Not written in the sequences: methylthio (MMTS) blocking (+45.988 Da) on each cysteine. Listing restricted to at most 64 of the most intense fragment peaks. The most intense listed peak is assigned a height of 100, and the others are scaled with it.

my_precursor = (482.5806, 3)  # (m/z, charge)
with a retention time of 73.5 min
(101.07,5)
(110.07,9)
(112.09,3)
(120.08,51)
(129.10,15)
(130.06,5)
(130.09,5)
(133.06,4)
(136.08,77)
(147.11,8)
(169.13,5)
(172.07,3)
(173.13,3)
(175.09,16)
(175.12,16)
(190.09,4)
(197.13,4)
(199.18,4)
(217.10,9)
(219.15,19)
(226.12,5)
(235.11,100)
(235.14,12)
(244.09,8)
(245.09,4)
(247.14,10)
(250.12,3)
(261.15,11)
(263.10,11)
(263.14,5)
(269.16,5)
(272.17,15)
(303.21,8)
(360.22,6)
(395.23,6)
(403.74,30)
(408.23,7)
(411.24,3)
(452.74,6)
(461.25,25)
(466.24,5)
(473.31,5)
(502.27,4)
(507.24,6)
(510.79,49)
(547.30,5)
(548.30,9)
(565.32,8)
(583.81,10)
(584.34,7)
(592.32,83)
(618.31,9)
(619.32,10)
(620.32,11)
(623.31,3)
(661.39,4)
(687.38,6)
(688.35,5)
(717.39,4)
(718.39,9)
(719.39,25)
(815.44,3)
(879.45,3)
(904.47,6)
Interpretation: DFYVDQIHRPR (99%)
Molecular formula: C65H96N20O18 | Calculated mass: 1444.7211 Da | Explained intensity: 65% | Backbone bonds with an ion: 6 of 10 | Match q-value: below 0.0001 | Neutral mass: 1444.720 Da | Stretches of unproven order: D1-F2, Q6-R9
Fragment ions: 101.07: immonium Q, 110.07: immonium H, 112.09: immonium R-NH3, 120.08: immonium F, 136.08: immonium Y, 175.12: y1, 235.11: a2, 235.14: int YV-CO, 244.09: int DQ, 245.09: b2-H2O, 263.10: b2, 263.14: int YV, 272.17: y2, 403.74: y6++, 411.24: y3-NH3, 452.74: y7-NH3++, 461.25: y7++, 502.27: y8-NH3++, 510.79: y8++, 548.30: y4-NH3, 583.81: y9-NH3++, 592.32: y9++, 661.39: y5-NH3, 904.47: y7-NH3

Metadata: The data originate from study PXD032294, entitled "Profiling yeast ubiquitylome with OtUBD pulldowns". Taxonomy: Saccharomyces cerevisiae. Sample details: material: whole cell lysate, affinity pulldown eluate; medium: YPD; time: mid-exponential phase. Protease: trypsin. Spectrometer: Q Exactive.